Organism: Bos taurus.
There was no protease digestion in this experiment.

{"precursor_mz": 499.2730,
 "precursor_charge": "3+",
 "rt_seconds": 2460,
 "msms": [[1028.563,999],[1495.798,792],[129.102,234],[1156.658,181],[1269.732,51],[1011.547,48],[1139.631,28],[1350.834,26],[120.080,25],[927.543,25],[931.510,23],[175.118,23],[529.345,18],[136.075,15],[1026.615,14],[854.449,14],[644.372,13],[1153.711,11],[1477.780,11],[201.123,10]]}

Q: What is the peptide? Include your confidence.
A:
* [-17.0265]-QDIKPMRDQIIR | 0.99

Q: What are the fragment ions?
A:
m/z 175.118: y1
m/z 529.345: y4
m/z 644.372: y5
m/z 931.510: y7
m/z 1028.563: y8
m/z 1139.631: y9-NH3
m/z 1156.658: y9
m/z 1269.732: y10
m/z 1495.798: precursor

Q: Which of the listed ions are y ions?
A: y1, y4, y5, y7, y8, y9 and y10.

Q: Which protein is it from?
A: Ras-related protein Rap-2 (RAP2A, E1BNQ3), residues 139 to 150 (not unique: other genes encoding it, 1).

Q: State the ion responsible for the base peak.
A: The ion y8 accounts for m/z 1028.563: the last 8 residues (PMRDQIIR), charge 1+.

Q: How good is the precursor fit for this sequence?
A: Referenced to the computed m/z of 499.2732, the error is -0.3 ppm.